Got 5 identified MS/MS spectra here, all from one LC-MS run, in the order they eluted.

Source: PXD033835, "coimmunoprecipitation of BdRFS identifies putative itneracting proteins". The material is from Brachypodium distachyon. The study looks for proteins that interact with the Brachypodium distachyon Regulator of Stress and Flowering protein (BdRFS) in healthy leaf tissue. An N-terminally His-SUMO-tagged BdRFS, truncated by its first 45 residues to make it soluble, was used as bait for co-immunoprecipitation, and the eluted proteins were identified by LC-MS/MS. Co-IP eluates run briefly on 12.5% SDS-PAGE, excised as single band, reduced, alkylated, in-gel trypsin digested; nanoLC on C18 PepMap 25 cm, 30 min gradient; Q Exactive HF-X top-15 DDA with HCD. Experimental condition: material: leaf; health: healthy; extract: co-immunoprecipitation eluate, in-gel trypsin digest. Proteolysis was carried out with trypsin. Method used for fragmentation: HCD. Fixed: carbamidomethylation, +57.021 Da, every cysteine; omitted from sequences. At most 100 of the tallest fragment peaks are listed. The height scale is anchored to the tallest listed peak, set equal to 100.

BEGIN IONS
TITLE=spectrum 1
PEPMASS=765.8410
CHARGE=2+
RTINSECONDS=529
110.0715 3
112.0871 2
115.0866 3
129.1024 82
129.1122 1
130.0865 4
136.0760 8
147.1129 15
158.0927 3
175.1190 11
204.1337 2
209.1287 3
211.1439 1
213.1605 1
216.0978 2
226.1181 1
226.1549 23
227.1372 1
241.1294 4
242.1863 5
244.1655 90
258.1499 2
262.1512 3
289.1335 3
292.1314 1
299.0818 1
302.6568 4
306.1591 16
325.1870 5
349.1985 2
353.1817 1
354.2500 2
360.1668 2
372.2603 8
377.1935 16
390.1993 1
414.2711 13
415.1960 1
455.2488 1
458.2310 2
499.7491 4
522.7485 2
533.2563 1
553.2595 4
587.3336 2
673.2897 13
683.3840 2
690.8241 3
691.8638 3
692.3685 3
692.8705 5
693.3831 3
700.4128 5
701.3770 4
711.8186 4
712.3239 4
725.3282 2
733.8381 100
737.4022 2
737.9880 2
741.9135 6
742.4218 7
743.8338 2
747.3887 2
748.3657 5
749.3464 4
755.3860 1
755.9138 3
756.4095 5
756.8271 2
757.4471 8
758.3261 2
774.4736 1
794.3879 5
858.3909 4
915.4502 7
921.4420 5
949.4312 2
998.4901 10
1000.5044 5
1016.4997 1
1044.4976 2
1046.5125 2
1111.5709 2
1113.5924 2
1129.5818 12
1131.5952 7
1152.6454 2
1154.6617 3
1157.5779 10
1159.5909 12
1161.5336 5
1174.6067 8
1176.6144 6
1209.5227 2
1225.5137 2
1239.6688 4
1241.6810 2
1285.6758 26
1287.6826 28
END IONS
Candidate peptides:
1) TREGNDLYM[Oxidation]EMR, probability 90%
Error: +4.7 ppm
Labelled peaks: immonium R-NH3 (112.0871) | immonium R (129.1122) | immonium Y (136.0760) | y1-NH3 (158.0927) | y1 (175.1190) | b2-NH3 (241.1294) | y2-NH3 (289.1335) | y2 (306.1591) | b6 (673.2897) | precursor-CH4SO++ (733.8381) | precursor-H2O++ (756.8271) | y6-CH4SO (794.3879) | y6 (858.3909) | a8 (921.4420) | b8 (949.4312) | y10-CH4SO (1209.5227) | b10 (1225.5137)

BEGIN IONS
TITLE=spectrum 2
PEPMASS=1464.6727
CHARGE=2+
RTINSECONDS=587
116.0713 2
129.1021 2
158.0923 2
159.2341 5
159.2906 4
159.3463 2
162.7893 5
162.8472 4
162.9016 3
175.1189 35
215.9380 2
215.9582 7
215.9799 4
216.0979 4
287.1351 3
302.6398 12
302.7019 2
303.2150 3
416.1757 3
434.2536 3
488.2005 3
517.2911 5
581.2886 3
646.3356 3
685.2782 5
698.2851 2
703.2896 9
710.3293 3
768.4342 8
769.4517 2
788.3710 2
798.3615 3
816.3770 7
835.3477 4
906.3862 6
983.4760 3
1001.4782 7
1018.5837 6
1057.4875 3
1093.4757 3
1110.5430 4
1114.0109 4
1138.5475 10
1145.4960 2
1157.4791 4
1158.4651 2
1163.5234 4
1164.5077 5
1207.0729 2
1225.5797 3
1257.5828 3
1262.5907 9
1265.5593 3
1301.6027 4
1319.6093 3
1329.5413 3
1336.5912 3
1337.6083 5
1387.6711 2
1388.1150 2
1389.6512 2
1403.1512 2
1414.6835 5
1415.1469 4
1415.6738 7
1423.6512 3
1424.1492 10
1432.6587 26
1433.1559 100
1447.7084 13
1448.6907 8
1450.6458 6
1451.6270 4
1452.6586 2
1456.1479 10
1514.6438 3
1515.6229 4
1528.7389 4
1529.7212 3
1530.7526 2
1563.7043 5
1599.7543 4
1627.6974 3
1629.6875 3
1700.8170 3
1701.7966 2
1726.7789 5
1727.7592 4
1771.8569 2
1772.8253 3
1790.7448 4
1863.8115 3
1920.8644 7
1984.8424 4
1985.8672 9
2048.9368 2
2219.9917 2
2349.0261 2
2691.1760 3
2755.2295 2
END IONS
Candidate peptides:
1) SQAETGEIKGHYLNATAGTCEEM[Oxidation]MKR, probability 95%
Error: +3.3 ppm
Labelled peaks: y1-NH3 (158.0923) | y1 (175.1189) | b2 (216.0979) | b3 (287.1351) | y2 (303.2150) | b4 (416.1757) | y3 (434.2536) | y4-CH4SO (517.2911) | y4 (581.2886) | y5-CH4SO (646.3356) | b7-H2O (685.2782) | b7 (703.2896) | y5 (710.3293) | b8-H2O (798.3615) | b8 (816.3770) | b10-H2O (983.4760) | b10 (1001.4782) | y9-CH4SO (1093.4757) | b11 (1138.5475) | y9 (1157.4791) | y10-CH4SO (1164.5077) | y11-CH4SO (1265.5593) | b12 (1301.6027) | y11 (1329.5413) | y12-CH4SO (1336.5912) | b13 (1414.6835) | precursor-CH4SO++ (1432.6587) | y13-CH4SO (1450.6458) | precursor-NH3++ (1456.1479) | y13 (1514.6438) | b14 (1528.7389) | b15 (1599.7543) | y14 (1627.6974) | b16 (1700.8170) | y15-CH4SO (1726.7789) | b17 (1771.8569) | y17-CH4SO (1920.8644) | y17 (1984.8424)

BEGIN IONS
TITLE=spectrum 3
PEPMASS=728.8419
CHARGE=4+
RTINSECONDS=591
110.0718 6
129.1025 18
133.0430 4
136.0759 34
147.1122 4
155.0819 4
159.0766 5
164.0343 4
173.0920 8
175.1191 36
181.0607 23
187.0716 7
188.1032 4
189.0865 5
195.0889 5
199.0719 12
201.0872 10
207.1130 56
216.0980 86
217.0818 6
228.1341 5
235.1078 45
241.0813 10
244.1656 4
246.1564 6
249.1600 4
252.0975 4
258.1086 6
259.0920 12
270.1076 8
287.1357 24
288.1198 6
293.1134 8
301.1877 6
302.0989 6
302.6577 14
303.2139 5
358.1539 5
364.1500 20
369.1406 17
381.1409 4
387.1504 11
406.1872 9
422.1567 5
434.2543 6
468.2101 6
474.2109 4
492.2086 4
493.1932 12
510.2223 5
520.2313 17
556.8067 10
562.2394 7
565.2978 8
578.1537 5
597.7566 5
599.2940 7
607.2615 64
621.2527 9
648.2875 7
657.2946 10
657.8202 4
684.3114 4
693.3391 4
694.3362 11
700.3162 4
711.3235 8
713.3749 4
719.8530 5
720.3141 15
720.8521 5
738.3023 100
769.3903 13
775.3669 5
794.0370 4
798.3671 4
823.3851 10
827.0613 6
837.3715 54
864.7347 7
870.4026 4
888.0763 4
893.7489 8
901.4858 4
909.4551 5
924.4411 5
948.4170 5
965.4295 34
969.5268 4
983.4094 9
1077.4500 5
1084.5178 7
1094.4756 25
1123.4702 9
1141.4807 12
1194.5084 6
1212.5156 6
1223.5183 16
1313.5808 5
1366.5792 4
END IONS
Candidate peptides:
1) SQAETGEIKGHYLNATAGTCEEMMKR, probability 90%
Error: +4.2 ppm
Labelled peaks: immonium H (110.0718) | immonium C(cam) (133.0430) | immonium Y (136.0759) | y1 (175.1191) | a2 (188.1032) | b2-NH3 (199.0719) | b2 (216.0980) | b3-NH3 (270.1076) | b3 (287.1357) | int(ETG) (288.1198) | y2 (303.2139) | int(GHY) (358.1539) | y3 (434.2543) | y7++ (492.2086) | y9-H2O++ (562.2394) | y4 (565.2978) | y10-H2O++ (597.7566) | y11-H2O++ (648.2875) | y11++ (657.2946) | y5 (694.3362) | b8-H2O (798.3671) | y6 (823.3851) | y7 (983.4094) | y9-H2O (1123.4702) | y9 (1141.4807) | y10-H2O (1194.5084) | y10 (1212.5156) | y11 (1313.5808) | y12-H2O (1366.5792)

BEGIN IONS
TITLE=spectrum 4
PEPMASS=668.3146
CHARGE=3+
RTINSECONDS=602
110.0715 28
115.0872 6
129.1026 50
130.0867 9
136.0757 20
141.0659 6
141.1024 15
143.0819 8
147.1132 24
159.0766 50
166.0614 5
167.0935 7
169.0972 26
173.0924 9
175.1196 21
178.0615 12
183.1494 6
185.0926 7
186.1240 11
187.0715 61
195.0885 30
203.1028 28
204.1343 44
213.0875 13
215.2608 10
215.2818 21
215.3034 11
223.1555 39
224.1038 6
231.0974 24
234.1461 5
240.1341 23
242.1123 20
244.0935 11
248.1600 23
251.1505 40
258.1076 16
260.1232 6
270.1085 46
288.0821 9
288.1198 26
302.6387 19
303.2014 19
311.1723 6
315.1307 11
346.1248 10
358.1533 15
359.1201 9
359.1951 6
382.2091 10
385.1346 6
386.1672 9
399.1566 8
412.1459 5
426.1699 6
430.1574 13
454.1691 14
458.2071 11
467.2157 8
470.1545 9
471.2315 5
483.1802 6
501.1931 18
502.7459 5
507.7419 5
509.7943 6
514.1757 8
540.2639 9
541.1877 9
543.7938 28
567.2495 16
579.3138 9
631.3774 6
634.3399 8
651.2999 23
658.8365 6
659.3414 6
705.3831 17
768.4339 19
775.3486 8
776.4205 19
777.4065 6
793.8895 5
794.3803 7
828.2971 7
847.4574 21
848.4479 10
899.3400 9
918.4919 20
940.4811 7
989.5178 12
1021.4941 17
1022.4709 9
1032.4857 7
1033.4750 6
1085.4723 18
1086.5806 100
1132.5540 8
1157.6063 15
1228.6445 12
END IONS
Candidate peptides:
1) DATEDGDAAAPAAAAAEETKK, probability 99%
Error: +4.6 ppm
From protein: 40S ribosomal protein S8 (LOC100842054, I1I9Q9)
Labelled peaks: y1-H2O (129.1026) | y1-NH3 (130.0867) | y1 (147.1132) | a2 (159.0766) | b2 (187.0715) | int(AAP) (240.1341) | int(GDA) (244.0935) | int(DAA) (258.1076) | a3 (260.1232) | b3-H2O (270.1085) | int(DGD) (288.0821) | b3 (288.1198) | int(AAAP) (311.1723) | int(GDAA) (315.1307) | int(TED) (346.1248) | int(DGDA) (359.1201) | int(ETK) (359.1951) | int(PAAAA) (382.2091) | b4-H2O (399.1566) | b5-H2O (514.1757) | y11++ (543.7938) | y12++ (579.3138) | y5 (634.3399) | y6 (705.3831) | y7 (776.4205) | y17++ (793.8895) | b9-H2O (828.2971) | y8 (847.4574) | b10-H2O (899.3400) | y9 (918.4919) | y10 (989.5178) | y11 (1086.5806) | y12 (1157.6063) | y13 (1228.6445)

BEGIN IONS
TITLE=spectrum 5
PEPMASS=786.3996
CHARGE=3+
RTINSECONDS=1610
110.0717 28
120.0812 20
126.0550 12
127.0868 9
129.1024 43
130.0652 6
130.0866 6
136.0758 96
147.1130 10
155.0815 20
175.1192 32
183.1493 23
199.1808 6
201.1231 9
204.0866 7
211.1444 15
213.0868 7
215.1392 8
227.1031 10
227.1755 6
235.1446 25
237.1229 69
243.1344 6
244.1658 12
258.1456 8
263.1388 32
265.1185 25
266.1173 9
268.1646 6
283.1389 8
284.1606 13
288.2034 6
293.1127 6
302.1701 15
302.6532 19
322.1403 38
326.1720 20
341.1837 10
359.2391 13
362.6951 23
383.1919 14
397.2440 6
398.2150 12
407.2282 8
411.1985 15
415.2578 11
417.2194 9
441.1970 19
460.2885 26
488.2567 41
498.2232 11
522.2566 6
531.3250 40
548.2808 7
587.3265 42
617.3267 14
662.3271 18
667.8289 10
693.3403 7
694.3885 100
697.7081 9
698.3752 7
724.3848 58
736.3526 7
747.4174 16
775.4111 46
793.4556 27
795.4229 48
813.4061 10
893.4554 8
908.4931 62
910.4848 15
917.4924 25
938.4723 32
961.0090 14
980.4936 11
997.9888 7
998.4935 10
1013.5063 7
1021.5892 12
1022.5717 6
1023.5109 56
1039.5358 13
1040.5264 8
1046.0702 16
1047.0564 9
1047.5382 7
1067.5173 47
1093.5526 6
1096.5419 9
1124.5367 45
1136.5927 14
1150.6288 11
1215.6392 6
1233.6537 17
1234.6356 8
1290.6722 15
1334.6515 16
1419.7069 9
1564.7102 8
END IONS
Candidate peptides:
1) YRVENLYEGPLDDVYATAIR, probability 99%
Error: +3.0 ppm
From protein: Tr-type G domain-containing protein (LOC106865398, I1I9Y4)
Labelled peaks: immonium Y (136.0758) | y1 (175.1192) | int(GPL) (268.1646) | y2 (288.2034) | int(PLD) (326.1720) | y3 (359.2391) | int(GPLD) (383.1919) | int(PLDD) (441.1970) | y4 (460.2885) | y5 (531.3250) | b4 (548.2808) | y11++ (617.3267) | b5 (662.3271) | y6 (694.3885) | a6 (747.4174) | b6 (775.4111) | y7 (793.4556) | y8 (908.4931) | b7 (938.4723) | y9 (1023.5109) | b8 (1067.5173) | a9 (1096.5419) | b9 (1124.5367) | y10 (1136.5927) | y11-H2O (1215.6392) | y11 (1233.6537) | y12 (1290.6722) | y13 (1419.7069)